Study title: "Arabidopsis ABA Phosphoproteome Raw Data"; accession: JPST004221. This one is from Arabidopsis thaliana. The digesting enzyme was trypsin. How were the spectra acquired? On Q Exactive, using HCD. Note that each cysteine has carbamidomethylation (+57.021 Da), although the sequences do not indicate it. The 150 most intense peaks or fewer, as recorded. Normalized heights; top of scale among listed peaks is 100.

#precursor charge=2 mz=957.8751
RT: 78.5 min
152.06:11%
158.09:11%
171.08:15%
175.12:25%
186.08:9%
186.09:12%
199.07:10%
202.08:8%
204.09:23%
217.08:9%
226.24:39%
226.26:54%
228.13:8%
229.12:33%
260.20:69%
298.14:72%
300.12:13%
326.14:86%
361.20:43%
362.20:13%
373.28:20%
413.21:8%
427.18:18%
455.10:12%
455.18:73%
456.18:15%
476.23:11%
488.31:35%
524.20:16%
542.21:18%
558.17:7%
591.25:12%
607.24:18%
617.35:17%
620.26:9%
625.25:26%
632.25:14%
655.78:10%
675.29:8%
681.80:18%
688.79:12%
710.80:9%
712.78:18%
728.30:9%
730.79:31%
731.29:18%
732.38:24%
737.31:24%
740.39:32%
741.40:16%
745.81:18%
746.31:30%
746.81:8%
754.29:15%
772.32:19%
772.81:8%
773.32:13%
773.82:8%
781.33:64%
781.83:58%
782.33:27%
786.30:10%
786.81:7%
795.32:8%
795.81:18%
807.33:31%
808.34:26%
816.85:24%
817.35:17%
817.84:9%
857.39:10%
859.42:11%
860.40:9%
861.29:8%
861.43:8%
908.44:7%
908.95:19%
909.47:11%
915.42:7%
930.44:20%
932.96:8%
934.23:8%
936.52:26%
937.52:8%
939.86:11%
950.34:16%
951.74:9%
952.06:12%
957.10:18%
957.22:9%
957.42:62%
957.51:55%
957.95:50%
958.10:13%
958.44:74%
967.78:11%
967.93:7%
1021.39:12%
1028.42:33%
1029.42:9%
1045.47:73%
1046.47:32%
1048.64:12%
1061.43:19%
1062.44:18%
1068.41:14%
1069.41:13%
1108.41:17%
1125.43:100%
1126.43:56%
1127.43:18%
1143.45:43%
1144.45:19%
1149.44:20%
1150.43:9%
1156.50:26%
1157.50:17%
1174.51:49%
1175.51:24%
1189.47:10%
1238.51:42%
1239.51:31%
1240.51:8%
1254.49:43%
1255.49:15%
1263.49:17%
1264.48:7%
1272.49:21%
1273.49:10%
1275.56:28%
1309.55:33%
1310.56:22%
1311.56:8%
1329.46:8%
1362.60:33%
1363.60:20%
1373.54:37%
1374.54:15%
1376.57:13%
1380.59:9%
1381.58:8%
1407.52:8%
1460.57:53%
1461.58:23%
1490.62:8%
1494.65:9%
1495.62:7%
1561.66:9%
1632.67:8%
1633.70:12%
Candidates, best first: {"(pyro)-QDVESTEDS(ph)EDEDILK": "99%"}
PTMs: cyclisation to pyroglutamate on the N-terminus and phosphorylation on S9 | Formula: C74H116N17O40P | Error: +2.8 ppm | Residues whose order the peaks leave open: Q1-V3, S9-E10, L15-K16
Assignments: 260.20 = y_2 | 373.28 = y_3 | 488.31 = y_4 | 617.35 = y_5 | 732.38 = y_6 | 1028.42 = y_8 | 1143.45 = y_9 | 1272.49 = y_10 | 1373.54 = y_11 | 1460.57 = y_12 | 730.79 = y_12++ | 795.32 = y_13++ | 326.14 = b_3 | 455.18 = b_4 | 542.21 = b_5 | 930.44 = y_8-H3PO4 | 1045.47 = y_9-H3PO4 | 1125.43 = y_9-H2O | 1174.51 = y_10-H3PO4 | 1254.49 = y_10-H2O | 1275.56 = y_11-H3PO4 | 1362.60 = y_12-H3PO4 | 681.80 = y_12-H3PO4++ | 786.30 = y_13-H2O++ | 524.20 = b_5-H2O | 625.25 = b_6-H2O | 754.29 = b_7-H2O | 1329.46 = b_12-H3PO4 | 199.07 = a_2 | 298.14 = a_3 | 427.18 = a_4 | 217.08 = int ES | 229.12 = int VE | 456.18 = b_4 isotope | 731.29 = y_12++ isotope | 786.81 = y_13-H2O++ isotope | 1029.42 = y_8 isotope | 1046.47 = y_9-H3PO4 isotope | 1126.43 = y_9-H2O isotope | 1127.43 = y_9-H2O 2nd isotope | 1144.45 = y_9 isotope | 1175.51 = y_10-H3PO4 isotope | 1255.49 = y_10-H2O isotope | 1273.49 = y_10 isotope | 1363.60 = y_12-H3PO4 isotope | 1374.54 = y_11 isotope | 1461.58 = y_12 isotope